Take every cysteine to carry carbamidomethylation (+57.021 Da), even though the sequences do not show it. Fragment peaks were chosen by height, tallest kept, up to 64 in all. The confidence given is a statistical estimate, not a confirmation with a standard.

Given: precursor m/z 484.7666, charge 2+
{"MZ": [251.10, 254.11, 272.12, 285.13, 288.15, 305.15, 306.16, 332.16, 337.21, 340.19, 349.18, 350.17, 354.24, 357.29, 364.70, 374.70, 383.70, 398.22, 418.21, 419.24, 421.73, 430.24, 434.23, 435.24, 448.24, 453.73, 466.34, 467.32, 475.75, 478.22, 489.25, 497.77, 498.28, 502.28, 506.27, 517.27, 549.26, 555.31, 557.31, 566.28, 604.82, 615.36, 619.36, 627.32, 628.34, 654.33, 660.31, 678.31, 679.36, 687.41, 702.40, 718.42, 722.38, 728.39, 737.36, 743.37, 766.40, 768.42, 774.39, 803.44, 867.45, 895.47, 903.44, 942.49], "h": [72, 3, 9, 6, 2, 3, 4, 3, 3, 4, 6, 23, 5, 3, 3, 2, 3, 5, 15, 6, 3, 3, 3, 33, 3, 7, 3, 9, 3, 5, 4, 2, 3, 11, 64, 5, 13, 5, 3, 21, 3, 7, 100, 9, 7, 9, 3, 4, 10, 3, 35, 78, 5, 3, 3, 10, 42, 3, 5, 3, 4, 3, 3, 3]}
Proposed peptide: SYVLAPYR
P(correct): 0.90
Competing matches: none
Modified residues: none
Calculated mass: 967.5127 Da
Mass error: +6.1 ppm
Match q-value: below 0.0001
Measured neutral mass: 967.519 Da
Order not shown by the fragments: S1-Y2, P6-R8
Fragment annotation: y(5) = 619.36, y(6) = 718.42, b(2) = 251.10, y(4) = 506.27, y(3) = 435.24, b(3) = 350.17, y(3)-NH3 = 418.21, y(4)-NH3 = 489.25, b(3)-H2O = 332.16
Probably co-isolated: IEVDVQLHSPSAR, 3+, precursor 484.26. Ions: y(4) = 430.24, y(5) = 517.27, y(6) = 654.33, y(8) = 895.47

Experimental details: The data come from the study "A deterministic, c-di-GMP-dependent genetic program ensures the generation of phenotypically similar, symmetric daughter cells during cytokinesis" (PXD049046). Material from Myxococcus xanthus was analysed. Cells with biotin 100 µM and cephalexin 35 µg/ml for 4 h; RIPA lysis, streptavidin bead enrichment, on-bead trypsin digest, C18 desalting; nanoLC C18 40 min gradient, Orbitrap Exploris 480, data-dependent acquisition. Recorded for this sample: material: cells; treatment: biotin 100 µM and cephalexin 35 µg/ml; time: 4 h; medium: 1% CTT liquid medium; extract: streptavidin enrichment of biotinylated proteins, on-bead tryptic digest. The proteins had been digested by trypsin. Which instrument and fragmentation? Orbitrap Exploris 480 and HCD.